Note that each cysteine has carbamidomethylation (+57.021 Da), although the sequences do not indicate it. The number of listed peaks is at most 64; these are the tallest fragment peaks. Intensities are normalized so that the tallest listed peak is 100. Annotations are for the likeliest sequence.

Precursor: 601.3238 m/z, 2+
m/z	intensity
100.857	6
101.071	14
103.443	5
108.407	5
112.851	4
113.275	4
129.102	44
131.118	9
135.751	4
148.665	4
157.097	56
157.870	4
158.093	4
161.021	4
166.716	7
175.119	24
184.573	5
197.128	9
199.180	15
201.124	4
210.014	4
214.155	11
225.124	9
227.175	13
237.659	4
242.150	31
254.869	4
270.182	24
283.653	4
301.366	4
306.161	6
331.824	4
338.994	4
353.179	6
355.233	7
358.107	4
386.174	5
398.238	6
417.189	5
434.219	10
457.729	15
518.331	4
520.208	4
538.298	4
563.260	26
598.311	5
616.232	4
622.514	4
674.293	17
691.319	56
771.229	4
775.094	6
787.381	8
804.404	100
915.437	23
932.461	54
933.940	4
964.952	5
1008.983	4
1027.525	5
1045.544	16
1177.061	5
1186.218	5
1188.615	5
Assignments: 175.12 [y1] | 306.16 [y2] | 434.22 [y3] | 563.26 [y4] | 691.32 [y5] | 804.40 [y6] | 932.46 [y7] | 1045.54 [y8] | 157.10 [b1] | 270.18 [b2] | 398.24 [b3] | 1027.53 [b8] | 158.09 [y1-NH3] | 417.19 [y3-NH3] | 674.29 [y5-NH3] | 787.38 [y6-NH3] | 915.44 [y7-NH3] | 457.73 [y7-H2O^2] | 129.10 [a1] | 214.16 [LQ-CO internal] | 242.15 [LQ internal] | 355.23 [LQL internal] | 101.07 [immonium Q]
Candidates:
- (carb)-LLQLQEQMR 0.99
Modified residues: carbamylation on the N-terminus; Chemical formula: C50H88N16O16S; Monoisotopic mass: 1200.6285 Da; Error: +3.8 ppm; Explained intensity: 72%; Source protein: Desmoplakin (DSP, P15924); Residues: 142-150; Measured neutral mass: 1200.633 Da; Order not fixed by the main ion series: none

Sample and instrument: Taxonomy: Homo sapiens. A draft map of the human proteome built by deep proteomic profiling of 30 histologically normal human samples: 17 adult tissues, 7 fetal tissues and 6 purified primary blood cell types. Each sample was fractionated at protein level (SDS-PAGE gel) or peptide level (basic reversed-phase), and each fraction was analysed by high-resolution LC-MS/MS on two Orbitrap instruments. Sample conditions: clinical group: histologically normal; time: adult; material: esophagus; extract: basic reversed-phase peptide fractionation; method: basic reversed-phase fractionation, LTQ Orbitrap Velos; fraction: 15. Protein cleavage by trypsin. Fragmentation type: HCD.